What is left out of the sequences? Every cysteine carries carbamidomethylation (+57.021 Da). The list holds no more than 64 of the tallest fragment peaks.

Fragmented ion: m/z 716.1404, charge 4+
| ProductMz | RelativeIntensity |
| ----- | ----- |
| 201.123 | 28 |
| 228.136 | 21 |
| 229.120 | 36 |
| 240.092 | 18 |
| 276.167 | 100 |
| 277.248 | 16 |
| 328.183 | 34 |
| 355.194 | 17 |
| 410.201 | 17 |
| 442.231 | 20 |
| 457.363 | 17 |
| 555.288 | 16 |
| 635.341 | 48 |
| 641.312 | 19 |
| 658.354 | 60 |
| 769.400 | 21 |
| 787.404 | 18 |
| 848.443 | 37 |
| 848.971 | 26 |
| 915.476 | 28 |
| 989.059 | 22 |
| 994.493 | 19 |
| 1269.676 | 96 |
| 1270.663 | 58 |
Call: LAEQAQQVQAVVEVVPEKKEPAVDTR
Certainty: tentative, 60%
Measured neutral mass: 2860.532 Da
Assignments:
int(VE-CO)	201.123
int(QV)	228.136
int(VE)	229.120
y2	276.167
b4	442.231
y11²⁺	635.341
y6	658.354
y7	787.404
y8	915.476
y11	1269.676

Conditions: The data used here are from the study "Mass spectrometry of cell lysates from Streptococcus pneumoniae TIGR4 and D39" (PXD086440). Species listed for the study: Streptococcus pneumoniae TIGR4 and Streptococcus pneumoniae D39. Sample details: strain: TIGR4; genotype: wild type; material: cell lysate; extract: size-exclusion fractions 4-5, >10 kDa, SDS-PAGE band. The proteins had been digested by trypsin. These spectra were measured on Q Exactive HF.